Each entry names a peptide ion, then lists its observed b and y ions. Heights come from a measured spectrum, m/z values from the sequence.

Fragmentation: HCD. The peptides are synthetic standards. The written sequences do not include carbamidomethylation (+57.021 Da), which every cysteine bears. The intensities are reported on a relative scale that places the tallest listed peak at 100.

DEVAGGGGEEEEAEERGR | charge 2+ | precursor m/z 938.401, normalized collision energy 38
175.119	11	y1
232.140	19	y2
245.077	100	b2
344.145	32	b3
388.242	13	y3
415.182	5	b4
517.284	15	y4
552.749	13	y9++
617.271	2	y10++
645.781	5	y11++
646.327	2	y5
674.292	12	y12++
702.803	10	y13++
717.364	13	y6
731.314	18	y14++
766.832	24	y15++
772.311	1	b9
816.366	29	y16++
846.406	8	y7
880.888	60	y17++
975.449	7	y8
1347.577	2	y12
1404.599	2	y13
1461.620	4	y14
1532.657	2	y15

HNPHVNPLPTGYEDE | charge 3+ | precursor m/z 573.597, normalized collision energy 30
148.060	75	y1
252.109	22	b2
263.087	100	y2
293.148	2	b5++
350.170	40	b6++
392.130	6	y3
398.696	56	b7++
455.238	73	b8++
486.221	10	b4
503.764	10	b9++
554.288	12	b10++
582.799	67	b11++
585.289	21	b5
664.331	22	b12++
699.332	29	b6
728.852	15	b13++
786.365	7	b14++
796.385	4	b7
810.315	5	y7
909.469	85	b8
1164.591	7	b11

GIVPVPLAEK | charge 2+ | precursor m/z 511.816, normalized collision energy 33
147.113	3	y1
171.113	32	b2
270.181	7	b3
276.155	2	y2
279.168	4	y5++
347.193	8	y3
377.229	17	y7++
426.763	3	y8++
460.277	2	y4
557.329	100	y5
656.398	7	y6
753.451	58	y7
852.519	4	y8

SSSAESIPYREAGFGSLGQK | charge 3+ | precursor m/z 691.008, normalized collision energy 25
147.113	2	y1
175.071	9	b2
262.103	1	b3
332.193	1	y3
333.140	3	b4
462.183	5	b5
532.309	1	y5
549.215	3	b6
575.304	1	y11++
589.330	4	y6
656.836	2	y12++
662.299	1	b7
705.362	100	y13++
736.399	2	y7
761.904	16	y14++
793.420	8	y8
805.420	53	y15++
864.457	1	y9
869.942	45	y16++
905.460	23	y17++
948.976	37	y18++

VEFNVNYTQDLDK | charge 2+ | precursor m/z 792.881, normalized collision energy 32
147.113	9	y1
229.118	100	b2
262.140	9	y2
375.224	16	y3
376.187	12	b3
490.251	35	y4
589.298	10	b5
618.309	18	y5
703.341	2	b6
719.357	45	y6
866.404	1	b7
882.420	34	y7
996.463	78	y8
1095.532	30	y9
1209.575	24	y10
1356.643	19	y11
1485.686	2	y12

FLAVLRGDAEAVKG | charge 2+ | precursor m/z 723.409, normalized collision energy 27
204.134	80	y2
261.160	14	b2
303.203	12	y3
332.197	8	b3
374.240	10	y4
431.265	2	b4
472.272	1	b9++
503.282	2	y5
536.793	15	b10++
572.311	16	b11++
574.320	9	y6
593.333	6	y12++
621.846	3	b12++
649.875	3	y13++
685.893	3	b13++
700.450	4	b6
746.368	2	y8
872.499	15	b8
902.469	2	y9
943.536	4	b9
1015.553	3	y10
1072.579	21	b10
1114.621	2	y11
1143.616	54	b11
1185.659	6	y12
1242.684	100	b12

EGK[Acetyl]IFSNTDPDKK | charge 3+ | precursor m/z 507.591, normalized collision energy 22
244.147	4	y4++
275.208	9	y2
301.661	1	y5++
357.177	6	b3
452.722	21	y8++
470.261	1	b4
487.287	10	y4
517.743	2	b9++
526.256	100	y9++
582.798	61	y10++
602.314	3	y5
667.851	5	y11++
696.362	3	y12++
703.362	4	y6
704.361	6	b6
817.405	1	y7
904.437	1	y8
1034.479	1	b9

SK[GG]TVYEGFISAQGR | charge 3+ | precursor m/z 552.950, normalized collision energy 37
175.119	9	y1
232.140	4	y2
330.177	3	b2
360.199	9	y3
431.236	25	y4
518.268	100	y5
530.293	5	b4
631.352	37	y6
693.357	4	b5
778.421	6	y7
822.399	3	b6
835.442	10	y8
879.421	11	b7
964.485	2	y9
1026.489	4	b8

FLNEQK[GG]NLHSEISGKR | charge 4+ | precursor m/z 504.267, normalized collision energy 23
261.160	4	b2
457.246	1	y8++
504.274	100	y12+++
547.289	2	y13+++
570.810	1	y10++
585.303	27	y14+++
622.998	5	y15+++
663.333	2	b10++

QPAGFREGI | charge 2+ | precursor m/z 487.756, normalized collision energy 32
132.102	9	y1
189.123	5	y2
226.119	1	b2
311.171	2	y5++
339.682	2	y6++
422.209	49	b8++
423.727	6	y8++
474.267	29	y4
621.336	22	y5
678.357	51	y6
749.394	100	y7
846.447	5	y8

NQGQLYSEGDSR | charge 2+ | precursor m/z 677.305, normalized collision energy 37
175.119	8	y1
243.109	35	b2
262.151	100	y2
300.130	13	b3
377.178	2	y3
428.189	5	b4
434.199	18	y4
541.273	1	b5
563.242	8	y5
650.274	36	y6
813.337	43	y7
926.421	27	y8
1054.480	7	y9
1111.501	31	y10